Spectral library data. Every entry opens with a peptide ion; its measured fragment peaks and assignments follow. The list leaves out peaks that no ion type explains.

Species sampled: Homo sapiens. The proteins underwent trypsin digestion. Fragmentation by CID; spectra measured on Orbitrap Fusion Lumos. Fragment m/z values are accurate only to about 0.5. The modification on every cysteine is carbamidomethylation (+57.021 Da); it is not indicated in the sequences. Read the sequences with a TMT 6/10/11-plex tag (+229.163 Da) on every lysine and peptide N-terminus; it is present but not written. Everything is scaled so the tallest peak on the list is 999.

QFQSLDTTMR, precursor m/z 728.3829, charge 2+
330.2 | 86 <a1>
358.2 | 139 <b1>
505.3 | 71 <b2>
508.2 | 806 <y4>
509.2 | 58 <y4+i>
606.3 | 56 <y5-NH3>
633.3 | 113 <b3>
634.3 | 57 <b3+i>
719.1 | 245 <p-H2O^2>
823.4 | 94 <y7>
833.4 | 65 <b5>
948.5 | 999 <b6>
949.5 | 137 <b6+i>
951.5 | 81 <y8>
1049.5 | 135 <b7>
1098.5 | 260 <y9>
1150.6 | 70 <b8>
1281.7 | 69 <b9>
Est. probability: 99%